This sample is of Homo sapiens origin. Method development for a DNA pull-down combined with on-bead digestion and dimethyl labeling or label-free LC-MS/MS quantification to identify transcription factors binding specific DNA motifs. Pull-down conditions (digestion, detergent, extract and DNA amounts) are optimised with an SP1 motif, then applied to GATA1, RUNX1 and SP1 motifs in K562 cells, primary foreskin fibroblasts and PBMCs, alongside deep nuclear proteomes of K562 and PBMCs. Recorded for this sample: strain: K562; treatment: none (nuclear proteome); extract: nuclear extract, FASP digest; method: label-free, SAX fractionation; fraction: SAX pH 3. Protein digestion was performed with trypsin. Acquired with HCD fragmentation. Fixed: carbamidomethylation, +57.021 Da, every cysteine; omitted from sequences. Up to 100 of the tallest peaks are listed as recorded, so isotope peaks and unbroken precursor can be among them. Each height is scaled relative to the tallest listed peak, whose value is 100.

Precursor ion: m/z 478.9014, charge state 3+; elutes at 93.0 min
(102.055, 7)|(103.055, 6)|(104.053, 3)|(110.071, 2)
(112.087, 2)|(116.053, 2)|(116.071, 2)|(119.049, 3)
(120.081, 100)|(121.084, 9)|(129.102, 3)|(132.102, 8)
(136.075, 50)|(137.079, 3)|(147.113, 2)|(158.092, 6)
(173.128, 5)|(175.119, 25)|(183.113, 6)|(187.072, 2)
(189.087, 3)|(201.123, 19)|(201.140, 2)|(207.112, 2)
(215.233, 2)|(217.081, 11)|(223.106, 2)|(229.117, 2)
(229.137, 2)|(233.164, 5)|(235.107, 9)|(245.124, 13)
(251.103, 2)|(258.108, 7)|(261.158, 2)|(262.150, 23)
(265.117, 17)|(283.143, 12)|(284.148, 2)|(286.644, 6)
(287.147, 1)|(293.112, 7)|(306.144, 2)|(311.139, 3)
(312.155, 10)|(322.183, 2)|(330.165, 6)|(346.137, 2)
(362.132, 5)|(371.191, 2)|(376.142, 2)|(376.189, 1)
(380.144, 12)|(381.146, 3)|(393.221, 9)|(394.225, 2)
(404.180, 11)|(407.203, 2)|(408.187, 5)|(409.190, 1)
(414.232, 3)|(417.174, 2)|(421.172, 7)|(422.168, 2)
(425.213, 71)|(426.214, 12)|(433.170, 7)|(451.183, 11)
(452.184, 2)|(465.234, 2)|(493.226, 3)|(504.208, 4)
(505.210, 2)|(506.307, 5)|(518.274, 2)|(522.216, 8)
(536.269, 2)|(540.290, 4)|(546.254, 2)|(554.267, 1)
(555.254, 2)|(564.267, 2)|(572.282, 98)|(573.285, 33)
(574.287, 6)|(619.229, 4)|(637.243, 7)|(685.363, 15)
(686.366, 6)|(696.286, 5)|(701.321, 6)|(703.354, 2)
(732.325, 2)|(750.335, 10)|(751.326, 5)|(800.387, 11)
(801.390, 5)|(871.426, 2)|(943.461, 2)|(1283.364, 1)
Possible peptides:
1. ISEYAADIFYSR [99%]
Modifications: none
Elemental formula: C66H95N15O21
Error: -0.2 ppm
Bond coverage: 10 of 11
From protein: Ubiquitin carboxyl-terminal hydrolase 48 (USP48, Q86UV5)
Residues: 530-541
Residues the ladder does not order: I1-S2
Assignments: 175.12 y_1 | 262.15 y_2 | 425.21 y_3 | 572.28 y_4 | 286.64 y_4++ | 685.36 y_5 | 800.39 y_6 | 871.43 y_7 | 201.12 b_2 | 330.17 b_3 | 493.23 b_4 | 564.27 b_5 | 750.34 b_7 | 158.09 y_1-NH3 | 245.12 y_2-NH3 | 407.20 y_3-H2O | 408.19 y_3-NH3 | 554.27 y_4-H2O | 555.25 y_4-NH3 | 183.11 b_2-H2O | 312.16 b_3-H2O | 546.25 b_5-H2O | 732.33 b_7-H2O | 173.13 a_2 | 465.23 a_4 | 536.27 a_5 | 187.07 AD internal | 189.09 SE-CO internal | 207.11 YA-CO internal | 217.08 SE internal | 223.11 YS-CO internal | 229.12 DI internal | 233.16 IF-CO internal | 235.11 YA internal | 251.10 YS internal | 258.11 AAD internal | 261.16 IF internal | 265.12 EY-CO internal | 283.14 FY-CO internal | 293.11 EY internal | 306.14 YAA internal | 311.14 FY internal | 362.13 SEY-H2O internal | 371.19 AADI internal | 376.19 DIF internal | 380.14 SEY internal | 421.17 YAAD internal | 451.18 SEYA internal | 102.06 imm E | 112.09 imm R-NH3 | 120.08 imm F | 136.08 imm Y | 121.08 imm F 13C | 137.08 imm Y 13C | 284.15 FY-CO internal 13C | 287.15 y_4++ 13C | 381.15 SEY internal 13C | 409.19 y_3-NH3 13C | 426.21 y_3 13C | 452.18 SEYA internal 13C | 573.29 y_4 13C | 574.29 y_4 13C2 | 686.37 y_5 13C | 801.39 y_6 13C